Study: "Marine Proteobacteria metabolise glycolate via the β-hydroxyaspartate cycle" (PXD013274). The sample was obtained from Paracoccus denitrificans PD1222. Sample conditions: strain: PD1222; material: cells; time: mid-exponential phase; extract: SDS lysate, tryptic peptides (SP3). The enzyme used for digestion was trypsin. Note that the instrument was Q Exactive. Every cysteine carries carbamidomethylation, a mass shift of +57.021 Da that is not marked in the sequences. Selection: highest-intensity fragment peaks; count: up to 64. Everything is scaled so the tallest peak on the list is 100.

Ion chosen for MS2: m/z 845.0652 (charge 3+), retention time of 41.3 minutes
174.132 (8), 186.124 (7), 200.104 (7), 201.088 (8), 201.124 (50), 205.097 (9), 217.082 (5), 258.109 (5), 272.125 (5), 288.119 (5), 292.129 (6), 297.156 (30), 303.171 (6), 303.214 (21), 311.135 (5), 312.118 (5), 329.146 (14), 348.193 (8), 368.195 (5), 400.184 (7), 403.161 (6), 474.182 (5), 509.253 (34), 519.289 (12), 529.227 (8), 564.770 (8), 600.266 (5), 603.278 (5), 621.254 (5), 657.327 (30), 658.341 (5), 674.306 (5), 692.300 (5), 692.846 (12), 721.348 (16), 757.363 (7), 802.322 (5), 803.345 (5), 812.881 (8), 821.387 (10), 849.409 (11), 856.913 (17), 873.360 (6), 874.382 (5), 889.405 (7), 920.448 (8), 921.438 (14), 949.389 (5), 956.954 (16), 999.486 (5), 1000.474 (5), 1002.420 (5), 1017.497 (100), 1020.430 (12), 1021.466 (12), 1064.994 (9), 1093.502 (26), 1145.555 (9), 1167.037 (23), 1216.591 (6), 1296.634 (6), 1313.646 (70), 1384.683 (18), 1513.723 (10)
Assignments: 303.214 y2 | 519.289 y4 | 721.348 y6 | 849.409 y7 | 920.448 y8 | 1017.497 y9 | 509.253 y9++ | 1145.555 y10 | 1216.591 y11 | 1313.646 y12 | 657.327 y12++ | 1384.683 y13 | 692.846 y13++ | 1513.723 y14 | 757.363 y14++ | 856.913 y16++ | 921.438 y17++ | 956.954 y18++ | 1021.466 y19++ | 1064.994 y20++ | 1093.502 y21++ | 1167.037 y22++ | 201.124 b2 | 348.193 b3 | 999.486 y9-H2O | 1000.474 y9-NH3 | 564.770 y10-NH3++ | 812.881 y15-NH3++ | 603.278 b6-H2O | 200.104 int. AQ | 201.088 int. EA | 205.097 int. FG | 217.082 int. SE | 258.109 int. QE | 272.125 int. AEA | 288.119 int. SEA | 292.129 int. FGS | 297.156 int. PAQ | 311.135 int. EAQ-H2O | 329.146 int. EAQ | 368.195 int. APAQ | 400.184 int. AEAQ | 600.266 int. PAQSDT
Suggested sequence: SLFGSEAEAQEAPAQPAQSDTDRK
Confidence: 99%
Other contenders: none found
PTMs: none | Formula: C105H165N31O42 | Theoretical neutral mass: 2532.1728 Da | Backbone bonds with an ion: 18 of 23 | Neutral mass: 2532.174 Da | Order not fixed by the main ion series: S1-L2, A9-Q10, S19-D20, T21-D22, R23-K24